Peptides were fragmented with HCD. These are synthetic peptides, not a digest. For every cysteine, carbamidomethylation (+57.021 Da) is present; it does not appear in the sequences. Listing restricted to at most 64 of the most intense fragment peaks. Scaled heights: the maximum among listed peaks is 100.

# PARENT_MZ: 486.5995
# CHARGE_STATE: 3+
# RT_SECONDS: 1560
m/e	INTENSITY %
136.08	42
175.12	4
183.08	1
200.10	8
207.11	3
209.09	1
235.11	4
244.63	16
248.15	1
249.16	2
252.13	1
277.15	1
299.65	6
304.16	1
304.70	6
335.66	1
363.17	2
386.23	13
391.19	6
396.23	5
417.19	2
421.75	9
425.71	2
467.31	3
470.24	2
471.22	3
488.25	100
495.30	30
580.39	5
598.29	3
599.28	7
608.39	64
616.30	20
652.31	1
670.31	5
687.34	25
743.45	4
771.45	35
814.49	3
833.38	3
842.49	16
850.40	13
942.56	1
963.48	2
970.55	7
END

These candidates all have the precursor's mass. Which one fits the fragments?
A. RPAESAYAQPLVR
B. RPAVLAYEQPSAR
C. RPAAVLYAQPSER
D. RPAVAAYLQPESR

C: RPAAVLYAQPSER. Looking at matched b and y ions, we get 1 for A, 8 for B, 20 for C and 11 for D.

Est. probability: 99%
Fragment matches:
175.12: y1+ +R
304.16: y2+ +E
391.19: y3+ +S
488.25: y4+ +P
244.63: y4++
616.30: y5+ +Q
687.34: y6+ +A
850.40: y7+ +Y
425.71: y7++
963.48: y8+ +L
396.23: b4+
495.30: b5+ +V
248.15: b5++
608.39: b6+ +L
304.70: b6++
771.45: b7+ +Y
386.23: b7++
842.49: b8+ +A
421.75: b8++
970.55: b9+ +Q
470.24: y4-H2O+
471.22: y4-NH3+
598.29: y5-H2O+
599.28: y5-NH3+
299.65: y5-H2O++
670.31: y6-NH3+
335.66: y6-NH3++
833.38: y7-NH3+
417.19: y7-NH3++
467.31: a5+
580.39: a6+
743.45: a7+
814.49: a8+
200.10: internal-AQ
207.11: internal-YA-CO
235.11: internal-YA
249.16: internal-LY-CO
277.15: internal-LY
363.17: internal-YAQ
136.08: imm. Y